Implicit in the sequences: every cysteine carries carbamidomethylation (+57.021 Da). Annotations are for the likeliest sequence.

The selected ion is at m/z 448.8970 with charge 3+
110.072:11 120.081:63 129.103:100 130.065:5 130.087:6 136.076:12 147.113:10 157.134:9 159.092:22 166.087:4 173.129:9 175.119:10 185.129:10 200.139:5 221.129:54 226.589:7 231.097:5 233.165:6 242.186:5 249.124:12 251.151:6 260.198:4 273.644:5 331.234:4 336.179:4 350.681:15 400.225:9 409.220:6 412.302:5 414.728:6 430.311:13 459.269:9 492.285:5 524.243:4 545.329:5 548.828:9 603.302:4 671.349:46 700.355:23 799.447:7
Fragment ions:
ion	m/z
y1 +K	147.113
y2 +L	260.198
y3 +A	331.234
y5 +DV	545.329
b2 +IH	251.151
b5 +SGE	524.243
y1-H2O	129.103
y1-NH3	130.087
y2-H2O	242.186
immonium H	110.072
immonium F	120.081
Best candidate: IHSGEEFDVALK (prob. 0.99)
Mods: none
Formula: C60H93N15O20
Precursor mass error: -2.2 ppm
Matched intensity: 39%
Backbone bonds with an ion: 6 of 11
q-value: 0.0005

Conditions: The sample analysed here came from Arabidopsis thaliana. Digested with trypsin. The peptide ions were fragmented by HCD; the mass spectrometer was Orbitrap Exploris 240.